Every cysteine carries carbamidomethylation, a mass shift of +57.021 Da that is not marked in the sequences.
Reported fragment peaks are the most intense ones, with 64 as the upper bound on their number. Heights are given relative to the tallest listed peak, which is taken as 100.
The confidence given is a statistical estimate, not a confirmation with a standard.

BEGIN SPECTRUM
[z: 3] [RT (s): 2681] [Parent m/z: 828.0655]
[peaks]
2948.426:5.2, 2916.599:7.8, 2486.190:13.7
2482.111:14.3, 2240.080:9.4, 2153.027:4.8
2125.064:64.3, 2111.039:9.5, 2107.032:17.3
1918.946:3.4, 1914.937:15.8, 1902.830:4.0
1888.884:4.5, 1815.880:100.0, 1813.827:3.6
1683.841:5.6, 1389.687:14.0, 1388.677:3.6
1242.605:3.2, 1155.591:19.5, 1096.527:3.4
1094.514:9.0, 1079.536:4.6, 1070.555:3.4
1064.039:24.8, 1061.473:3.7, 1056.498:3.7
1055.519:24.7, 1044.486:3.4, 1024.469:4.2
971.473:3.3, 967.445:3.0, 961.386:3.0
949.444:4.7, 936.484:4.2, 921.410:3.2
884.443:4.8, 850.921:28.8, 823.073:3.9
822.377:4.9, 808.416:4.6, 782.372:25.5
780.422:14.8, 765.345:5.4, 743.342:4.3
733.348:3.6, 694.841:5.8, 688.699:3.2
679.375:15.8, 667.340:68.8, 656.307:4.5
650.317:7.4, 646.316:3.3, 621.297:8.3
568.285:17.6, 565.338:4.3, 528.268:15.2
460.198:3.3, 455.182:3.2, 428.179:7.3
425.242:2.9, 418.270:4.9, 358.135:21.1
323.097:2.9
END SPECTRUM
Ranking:
1) GNADPIVDPSQFSVM(ox)QTNFGITK	99%
PTMs: oxidation on M15
Molecular formula: C108H168N28O37S
Theoretical neutral mass: 2481.1846 Da
Mass error: -4.0 ppm
Stretches of unproven order: G1-A3, P9-Q11, F12-V14, M15-Q16, G20-K23
Peak annotations: 1815.880 is y16; 667.340 is b7; 2125.064 is y19; 850.921 is y15 2+; 782.372 is b8; 1055.519 is y9; 358.135 is b4; 2107.032 is y19-H2O; 679.375 is y6; 1914.937 is y17; 528.268 is y9 2+; 780.422 is y7; 2240.080 is y20; 1094.514 is b11; 650.317 is b7-NH3; 428.179 is int(DPSQ); 694.841 is y12 2+; 765.345 is b8-NH3; 822.377 is p-NH3 3+; 418.270 is y4; 949.444 is b10-NH3; 565.338 is y5; 1388.677 is y12; 646.316 is int(PSQFSV); 455.182 is b5; 425.242 is int(DPIV)

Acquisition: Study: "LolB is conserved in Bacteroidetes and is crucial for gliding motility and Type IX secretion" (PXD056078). The sample was obtained from Flavobacterium johnsoniae. Peptides were produced with trypsin as the protease. Recorded on timsTOF Pro.